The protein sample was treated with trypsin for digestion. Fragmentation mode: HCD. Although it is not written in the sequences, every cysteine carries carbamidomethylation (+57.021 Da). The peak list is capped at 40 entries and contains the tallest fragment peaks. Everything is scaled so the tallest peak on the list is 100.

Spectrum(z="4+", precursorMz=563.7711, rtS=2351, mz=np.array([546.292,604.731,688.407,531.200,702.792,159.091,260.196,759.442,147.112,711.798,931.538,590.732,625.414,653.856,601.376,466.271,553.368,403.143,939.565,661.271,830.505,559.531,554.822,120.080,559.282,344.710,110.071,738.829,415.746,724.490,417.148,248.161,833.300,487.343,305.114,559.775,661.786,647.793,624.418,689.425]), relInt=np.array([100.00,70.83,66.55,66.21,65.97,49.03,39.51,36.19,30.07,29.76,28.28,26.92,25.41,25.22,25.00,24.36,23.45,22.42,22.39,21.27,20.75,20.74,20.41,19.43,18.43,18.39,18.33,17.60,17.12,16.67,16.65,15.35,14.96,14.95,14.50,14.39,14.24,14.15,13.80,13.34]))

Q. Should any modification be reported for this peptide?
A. Yes, it bears acetylation on the N-terminus.

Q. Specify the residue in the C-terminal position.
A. Lysine, written K.

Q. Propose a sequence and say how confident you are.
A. (+42.01)-DDDHNGHIDFITAASNLRAK - 99%

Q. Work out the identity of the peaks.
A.
110.07: immonium H
120.08: immonium F
147.11: y1
344.71: y6^2
415.75: y8^2
417.15: b7^2
466.27: y9^2
487.34: y4
531.20: b9^2
601.38: y5
604.73: b10^2
653.86: y12^2
661.27: b11^2
688.41: y6
702.79: b12-H2O^2
711.80: b12^2
759.44: y7
931.54: y9

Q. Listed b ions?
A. b7, b9, b10, b11 and b12.

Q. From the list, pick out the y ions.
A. y1, y4, y5, y6, y7, y8, y9 and y12.

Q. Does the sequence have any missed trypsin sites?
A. 1 in total, after R18.